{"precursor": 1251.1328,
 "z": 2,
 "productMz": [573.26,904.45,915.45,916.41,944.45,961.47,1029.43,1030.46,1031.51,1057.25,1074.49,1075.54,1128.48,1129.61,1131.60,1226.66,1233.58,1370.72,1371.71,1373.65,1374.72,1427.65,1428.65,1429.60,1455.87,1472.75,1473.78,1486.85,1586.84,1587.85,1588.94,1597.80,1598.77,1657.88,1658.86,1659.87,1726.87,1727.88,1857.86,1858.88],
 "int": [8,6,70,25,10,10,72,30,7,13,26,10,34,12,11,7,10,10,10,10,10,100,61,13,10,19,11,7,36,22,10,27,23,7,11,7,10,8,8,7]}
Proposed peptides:
1) IGIVNFMEGIGLEVNPNMVDSPR (90%)
PTMs: none
Formula: C109H177N29O34S2
Theoretical neutral mass: 2500.2454 Da
Precursor error: +2.3 ppm
Share of listed intensity explained: 88%
Observed mass: 2500.251 Da
Matched peaks: 573.26 [y5], 915.45 [y8], 1029.43 [y9], 1128.48 [y10], 1370.72 [y12], 1427.65 [y13], 1597.80 [y15], 1726.87 [y16], 1857.86 [y17], 904.45 [b8], 961.47 [b9], 1074.49 [b10], 1131.60 [b11], 1373.65 [b13], 1472.75 [b14], 1586.84 [b15], 944.45 [b9-NH3], 1226.66 [b12-H2O], 916.41 [y8 isotope], 1030.46 [y9 isotope], 1075.54 [b10 isotope], 1129.61 [y10 isotope], 1371.71 [y12 isotope], 1374.72 [b13 isotope], 1428.65 [y13 isotope], 1473.78 [b14 isotope], 1587.85 [b15 isotope], 1598.77 [y15 isotope], 1727.88 [y16 isotope], 1858.88 [y17 isotope]

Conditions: Species listed for the study: Bathymodiolus thermophilus and Bathymodiolus azoricus. Sample details: material: gill tissue. Proteins were digested with trypsin. The fragment scans are low resolution (about ±0.5 m/z).